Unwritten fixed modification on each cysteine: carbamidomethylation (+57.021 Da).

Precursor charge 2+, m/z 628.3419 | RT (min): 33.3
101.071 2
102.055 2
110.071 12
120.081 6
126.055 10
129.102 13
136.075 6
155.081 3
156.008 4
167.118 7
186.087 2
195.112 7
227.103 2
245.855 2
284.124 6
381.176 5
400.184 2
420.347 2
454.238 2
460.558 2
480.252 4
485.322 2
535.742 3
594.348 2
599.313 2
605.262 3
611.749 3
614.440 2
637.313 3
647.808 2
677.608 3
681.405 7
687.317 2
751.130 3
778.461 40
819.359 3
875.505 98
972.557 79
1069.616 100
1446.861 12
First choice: ADPPPPPLPAER-[Amidated]
Estimated probability: 90%
Chemical formula: C57H90N16O16; Theoretical neutral mass: 1254.6721 Da; Precursor error: -2.2 ppm; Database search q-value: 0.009; Source protein: Beta-1,3-N-acetylglucosaminyltransferase lunatic fringe (LFNG, Q8NES3); Residues: 26-37; Organism: Homo sapiens
Ions assigned: 102.055 imm E; 167.118 int. PP-28; 195.112 int. PP; 284.124 b3; 381.176 b4; 454.238 y4-17; 681.405 y6; 778.461 y7; 875.505 y8; 972.557 y9; 1069.616 y10

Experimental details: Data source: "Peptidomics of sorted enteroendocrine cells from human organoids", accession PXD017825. In terms of species, the sample is from Homo sapiens. Human ileal organoids engineered with Venus in the proglucagon locus were used to obtain GLP-1-producing L-cells by fluorescence-activated cell sorting. Venus-positive and Venus-negative sorted cell populations were compared by peptidomics to characterise the hormone content of L-cells. Sample conditions: strain: hGLU-Venus ileal organoid line; material: FACS-sorted cells from ileal organoids; genotype: Venus knock-in at proglucagon locus; extract: peptide extract (acetonitrile precipitation, SPE, reduced and alkylated). The peptides under study were measured in the absence of a protease digestion step. Data acquired on Q Exactive.